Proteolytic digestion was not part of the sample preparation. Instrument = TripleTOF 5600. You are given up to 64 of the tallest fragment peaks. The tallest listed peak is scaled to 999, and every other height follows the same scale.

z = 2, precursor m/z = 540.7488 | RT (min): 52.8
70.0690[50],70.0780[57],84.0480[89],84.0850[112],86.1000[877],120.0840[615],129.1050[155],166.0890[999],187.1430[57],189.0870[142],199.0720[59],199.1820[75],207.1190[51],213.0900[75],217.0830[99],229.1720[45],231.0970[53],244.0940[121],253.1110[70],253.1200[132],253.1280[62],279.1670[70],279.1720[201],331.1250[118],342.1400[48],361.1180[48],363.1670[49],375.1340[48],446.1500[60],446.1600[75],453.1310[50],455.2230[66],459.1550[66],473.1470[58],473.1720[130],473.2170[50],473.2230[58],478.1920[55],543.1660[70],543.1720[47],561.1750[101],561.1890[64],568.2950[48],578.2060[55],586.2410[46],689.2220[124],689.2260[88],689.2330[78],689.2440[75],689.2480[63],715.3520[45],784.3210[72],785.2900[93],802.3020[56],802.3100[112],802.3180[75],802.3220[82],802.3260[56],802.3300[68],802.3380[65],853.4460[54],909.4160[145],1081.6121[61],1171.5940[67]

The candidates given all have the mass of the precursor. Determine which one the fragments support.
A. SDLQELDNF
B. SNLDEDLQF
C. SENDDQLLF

Select C (SENDDQLLF).

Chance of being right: 0.99
Ions assigned: 166.0890 -> y1 | 189.0870 -> a2 | 199.0720 -> b2-H2O | 217.0830 -> b2 | 279.1720 -> y2 | 331.1250 -> b3 | 446.1500 -> b4 | 543.1660 -> b5-H2O | 561.1750 -> b5 | 689.2330 -> b6 | 784.3210 -> b7-H2O | 785.2900 -> b7-NH3 | 802.3220 -> b7